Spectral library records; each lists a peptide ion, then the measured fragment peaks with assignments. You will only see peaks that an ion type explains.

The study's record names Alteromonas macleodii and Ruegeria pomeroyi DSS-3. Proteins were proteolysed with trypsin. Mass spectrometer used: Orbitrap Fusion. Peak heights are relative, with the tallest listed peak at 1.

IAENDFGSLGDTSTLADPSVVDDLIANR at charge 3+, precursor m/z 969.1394
- {157.097, 0.059} internal PS-CO
- {157.134, 0.058} a2
- {167.081, 0.100} internal PS-H2O
- {175.119, 0.101} y1
- {185.092, 0.130} internal PS
- {185.128, 0.117} b2
- {187.144, 0.046} internal TL-CO
- {215.139, 0.062} internal TL
- {266.150, 0.110} internal PSV-H2O
- {272.134, 0.038} y2-NH3
- {274.101, 0.040} internal GDT
- {282.109, 0.114} internal DPS-H2O
- {284.160, 0.115} internal PSV
- {289.162, 0.078} y2
- {300.119, 0.039} internal DPS
- {300.156, 0.051} internal LAD
- {314.171, 0.055} b3
- {360.199, 0.280} y3
- {401.202, 0.037} internal TLAD
- {473.284, 0.126} y4
- {543.241, 0.056} b5
- {586.367, 0.313} y5
- {599.825, 0.175} y11++
- {673.287, 0.046} b6-NH3
- {690.312, 0.056} b6
- {701.395, 0.209} y6
- {816.428, 0.320} y7
- {834.359, 0.059} b8
- {915.489, 0.500} y8
- {929.441, 0.046} b9-H2O
- {930.427, 0.048} b9-NH3
- {947.443, 0.079} b9
- {1014.560, 0.156} y9
- {1101.590, 0.198} y10
- {1119.491, 0.057} b11
- {1180.640, 0.071} y11-H2O
- {1181.622, 0.065} y11-NH3
- {1198.642, 1.000} y11
- {1220.552, 0.040} b12
- {1313.671, 0.272} y12
- {1384.707, 0.182} y13
- {1390.610, 0.063} b14-H2O
- {1391.619, 0.065} b14-H2O iso1
Est. probability: 99%

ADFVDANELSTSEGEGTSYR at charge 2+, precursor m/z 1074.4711
- {175.119, 0.179} y1
- {187.071, 0.069} b2
- {235.108, 0.043} internal DF-CO
- {243.132, 0.038} internal EL
- {244.094, 0.054} internal NE
- {263.101, 0.044} internal DF
- {315.129, 0.044} internal ANE
- {334.139, 0.650} b3
- {338.181, 0.069} y2
- {357.177, 0.059} internal NEL
- {362.170, 0.134} internal DFV
- {400.180, 0.063} internal VDAN
- {405.211, 0.047} a4
- {425.215, 0.079} y3
- {430.156, 0.052} internal DANE
- {433.209, 0.138} b4
- {530.227, 0.065} b5-H2O
- {548.238, 0.053} b5
- {583.284, 0.363} y5
- {619.270, 0.070} b6
- {712.322, 0.085} y6
- {769.348, 0.327} y7
- {862.348, 0.181} b8
- {898.388, 0.183} y8
- {985.418, 0.275} y9
- {1086.469, 0.417} y10
- {1173.501, 1.000} y11
- {1286.583, 0.592} y12
- {1415.645, 0.337} y13
- {1529.674, 0.455} y14
- {1600.715, 0.222} y15
- {1698.695, 0.063} y16-NH3
- {1715.725, 0.432} y16
Est. probability: 99%